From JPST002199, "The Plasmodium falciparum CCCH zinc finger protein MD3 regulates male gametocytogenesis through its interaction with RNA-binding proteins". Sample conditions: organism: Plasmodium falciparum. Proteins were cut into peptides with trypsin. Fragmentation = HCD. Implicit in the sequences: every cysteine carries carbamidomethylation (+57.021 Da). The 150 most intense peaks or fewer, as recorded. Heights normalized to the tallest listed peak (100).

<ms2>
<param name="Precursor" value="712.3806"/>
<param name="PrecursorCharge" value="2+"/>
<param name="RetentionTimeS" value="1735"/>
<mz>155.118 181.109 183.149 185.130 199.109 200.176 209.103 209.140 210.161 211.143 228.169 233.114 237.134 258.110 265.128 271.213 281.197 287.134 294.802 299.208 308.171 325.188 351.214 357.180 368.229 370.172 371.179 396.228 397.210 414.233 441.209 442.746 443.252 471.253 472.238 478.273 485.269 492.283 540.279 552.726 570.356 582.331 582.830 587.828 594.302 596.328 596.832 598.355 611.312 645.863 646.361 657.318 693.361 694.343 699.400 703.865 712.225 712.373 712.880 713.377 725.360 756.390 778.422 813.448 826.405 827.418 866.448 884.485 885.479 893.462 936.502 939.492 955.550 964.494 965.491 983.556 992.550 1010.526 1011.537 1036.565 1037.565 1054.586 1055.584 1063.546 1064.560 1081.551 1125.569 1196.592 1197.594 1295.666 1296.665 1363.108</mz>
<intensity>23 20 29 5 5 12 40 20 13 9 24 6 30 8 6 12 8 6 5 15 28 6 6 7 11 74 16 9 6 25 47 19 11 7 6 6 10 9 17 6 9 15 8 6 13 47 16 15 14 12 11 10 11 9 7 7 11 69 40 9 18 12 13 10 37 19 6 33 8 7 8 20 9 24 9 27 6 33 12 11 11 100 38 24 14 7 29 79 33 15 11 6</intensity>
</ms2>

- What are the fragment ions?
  {"181.109": "internal AH-CO", "185.130": "internal AL", "200.176": "a2", "209.103": "internal AH", "209.140": "internal HV-CO", "210.161": "b2-H2O", "211.143": "b2-NH3", "228.169": "b2", "233.114": "y2", "237.134": "internal HV", "258.110": "internal ADA", "271.213": "a3", "281.197": "b3-H2O", "287.134": "internal TNA", "299.208": "b3", "308.171": "internal VAH", "357.180": "internal VADA", "370.172": "y3", "371.179": "y3 isotope", "396.228": "b4-H2O", "397.210": "b4-NH3", "414.233": "b4", "441.209": "y4", "442.746": "b9 2+", "443.252": "b9 2+ isotope", "485.269": "b5", "492.283": "b10 2+", "540.279": "y5", "596.328": "b12 2+", "596.832": "b12 2+ isotope", "598.355": "b6", "611.312": "y6", "645.863": "b13 2+", "646.361": "b13 2+ isotope", "699.400": "b7", "703.865": "p-NH3 2+", "725.360": "y7", "813.448": "b8", "826.405": "y8", "884.485": "b9", "939.492": "y9", "983.556": "b10", "1010.526": "y10", "1011.537": "y10 isotope", "1054.586": "b11", "1055.584": "b11 isotope", "1196.592": "y12", "1197.594": "y12 isotope", "1295.666": "y13", "1296.665": "y13 isotope"}

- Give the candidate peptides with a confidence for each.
  1) KVADALTNAVAHVD: 0.99

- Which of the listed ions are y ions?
  y2, y3, y4, y5, y6, y7, y8, y9, y10, y12 and y13.